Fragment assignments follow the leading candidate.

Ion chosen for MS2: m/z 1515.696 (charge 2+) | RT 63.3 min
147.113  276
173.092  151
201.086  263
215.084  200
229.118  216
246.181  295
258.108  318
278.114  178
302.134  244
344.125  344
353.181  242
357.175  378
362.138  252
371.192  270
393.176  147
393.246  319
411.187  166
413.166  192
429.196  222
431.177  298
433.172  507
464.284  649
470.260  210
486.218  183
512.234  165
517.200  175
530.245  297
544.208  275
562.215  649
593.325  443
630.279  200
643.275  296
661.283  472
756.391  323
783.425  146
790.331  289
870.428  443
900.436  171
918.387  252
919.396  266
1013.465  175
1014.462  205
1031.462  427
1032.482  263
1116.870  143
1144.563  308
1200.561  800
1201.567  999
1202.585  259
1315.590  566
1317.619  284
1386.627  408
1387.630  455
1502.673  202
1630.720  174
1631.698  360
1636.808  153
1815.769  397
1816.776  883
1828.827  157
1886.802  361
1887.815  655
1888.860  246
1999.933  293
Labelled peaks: 147.11 is y1, 246.18 is y2, 393.25 is y3, 464.28 is y4, 593.33 is y5, 756.39 is y6, 870.43 is y7, 1200.56 is y10, 1315.59 is y11, 1386.63 is y12, 1630.72 is y14, 1815.77 is y16, 1886.80 is y17, 1999.93 is y18, 362.14 is b3, 433.17 is b4, 562.22 is b5, 661.28 is b6, 790.33 is b7, 918.39 is b8, 1031.46 is b9, 1144.56 is b10, 1887.82 is b18, 215.08 is b2-H2O, 344.13 is b3-H2O, 544.21 is b5-H2O, 643.28 is b6-H2O, 1013.47 is b9-H2O, 1014.46 is b9-NH3, 173.09 is int EA-CO, 201.09 is int EA, 229.12 is int EV, 258.11 is int EQ, 278.11 is int NY, 302.13 is int TEA, 353.18 is int EQL-H2O, 357.18 is int VEQ, 371.19 is int EQL, 429.20 is int EAEV, 431.18 is int TEAE, 470.26 is int VEQL, 486.22 is int EVEQ, 919.40 is b8 M+1, 1201.57 is y10 M+1, 1387.63 is y12 M+1
Possible peptides:
  MTEAEVEQLLAGQEDAN[+0.9840]GC[+57.0215]INYEAFVK	99%
Elemental formula: C129H200N32O48S2 | Calculated monoisotopic mass: 3029.3634 Da | Cleavages seen: 21 of 26 | Order not shown by the fragments: M1-E3, G12-Q13, E14-D15, C19-I20

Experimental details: The sample material stems from Homo sapiens. Sample conditions: clinical group: histologically normal; time: fetal; material: heart; extract: basic reversed-phase peptide fractionation; method: basic reversed-phase fractionation, LTQ Orbitrap Elite; fraction: 18. Proteolysis was carried out with trypsin. Dissociation method: HCD.